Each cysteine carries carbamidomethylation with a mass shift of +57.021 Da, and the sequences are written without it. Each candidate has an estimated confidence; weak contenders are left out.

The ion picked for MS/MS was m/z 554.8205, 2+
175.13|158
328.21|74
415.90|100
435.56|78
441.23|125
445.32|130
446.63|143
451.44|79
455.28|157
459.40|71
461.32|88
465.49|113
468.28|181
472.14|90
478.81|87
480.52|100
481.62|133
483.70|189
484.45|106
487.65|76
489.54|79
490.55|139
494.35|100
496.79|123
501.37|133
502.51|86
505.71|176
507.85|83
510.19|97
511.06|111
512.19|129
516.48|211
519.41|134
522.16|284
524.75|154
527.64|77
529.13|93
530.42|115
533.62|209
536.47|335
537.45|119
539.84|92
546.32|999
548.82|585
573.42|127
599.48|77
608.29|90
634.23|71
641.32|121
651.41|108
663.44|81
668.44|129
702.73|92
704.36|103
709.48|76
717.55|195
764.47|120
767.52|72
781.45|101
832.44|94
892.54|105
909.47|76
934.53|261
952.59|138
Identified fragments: y1 +R 175.13 | y3 +HR 468.28 | y5 +AE 668.44 | y6 +I 781.45 | y7 +K 909.47 | y7++ 455.28 | y8++ +Q 519.41 | b3 +AQK 328.21 | b4 +I 441.23 | b6 +AE 641.32 | b8 +HR 934.53 | y6-NH3 764.47 | y7-NH3 892.54 | b5-H2O 494.35
Leading candidate: AQKIAEHRR
How sure: near certain, 99%
Modifications: none
Chemical formula: C46H81N19O13
Theoretical neutral mass: 1107.6261 Da
Precursor error: +0.3 ppm
Cleavages seen: 6 of 8
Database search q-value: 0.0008
Protein: Hsc70-interacting protein (ST13, A0A6J0T800)
Residues: 227-235
Order not fixed by the main ion series: A5-E6, H7-R8

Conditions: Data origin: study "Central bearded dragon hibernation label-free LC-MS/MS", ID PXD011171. organism=Pogona vitticeps. The proteins underwent trypsin digestion. Spectra were acquired on Orbitrap Fusion Lumos. Fragment masses are of low resolution, good to about 0.5 m/z.